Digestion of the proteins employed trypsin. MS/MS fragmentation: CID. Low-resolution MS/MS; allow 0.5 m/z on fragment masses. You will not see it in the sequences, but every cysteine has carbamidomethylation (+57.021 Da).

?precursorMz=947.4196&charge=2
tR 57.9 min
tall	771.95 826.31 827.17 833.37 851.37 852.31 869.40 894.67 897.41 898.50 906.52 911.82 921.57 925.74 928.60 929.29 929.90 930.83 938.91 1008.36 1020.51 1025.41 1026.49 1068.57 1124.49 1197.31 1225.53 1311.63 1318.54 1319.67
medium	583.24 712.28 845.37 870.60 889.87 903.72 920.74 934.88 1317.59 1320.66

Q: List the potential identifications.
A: GFFTSETVQANECFEK
Reliability: almost certain, 99%

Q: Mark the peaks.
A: y8 at 1025.41, y7 at 897.41, y6 at 826.31, y10 at 1225.53, b8-H2O at 851.37, b10 at 1068.57, y9 at 1124.49, y8 M+1 at 1026.49, y6 M+1 at 827.17, y13++ at 771.95, b8 at 869.40, b8-H2O M+1 at 852.31, y8-NH3 at 1008.36, b12 at 1311.63, y5 at 712.28, y14++ at 845.37, y4 at 583.24

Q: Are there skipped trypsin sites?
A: Count: 0.